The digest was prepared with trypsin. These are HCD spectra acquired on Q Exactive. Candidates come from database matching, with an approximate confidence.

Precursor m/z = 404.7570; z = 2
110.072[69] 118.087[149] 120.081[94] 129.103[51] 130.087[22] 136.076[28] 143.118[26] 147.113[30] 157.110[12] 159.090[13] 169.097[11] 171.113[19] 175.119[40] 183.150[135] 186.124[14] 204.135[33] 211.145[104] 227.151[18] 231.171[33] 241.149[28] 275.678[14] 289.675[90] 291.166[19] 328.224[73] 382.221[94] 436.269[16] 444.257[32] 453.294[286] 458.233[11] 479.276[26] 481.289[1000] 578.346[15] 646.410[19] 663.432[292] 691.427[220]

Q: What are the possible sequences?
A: RPAGVPLV
How sure: fairly confident

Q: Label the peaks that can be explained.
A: {"y1 +V": 118.09, "y2 +L": 231.17, "y3 +P": 328.22, "b4": 382.22, "b5 +V": 481.29, "b5^2": 241.15, "b6 +P": 578.35, "b6^2": 289.68, "b7 +L": 691.43, "a5": 453.29, "a7": 663.43, "int. PA": 169.10, "int. PL-CO": 183.15, "int. PL": 211.15}

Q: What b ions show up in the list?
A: b4, b5, b6 and b7.

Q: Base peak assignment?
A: m/z 481.289 represents b5, namely the first 5 residues (RPAGV), charge 1+.

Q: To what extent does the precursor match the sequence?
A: By calculation the m/z is 404.7556, which means an error of +3.4 ppm.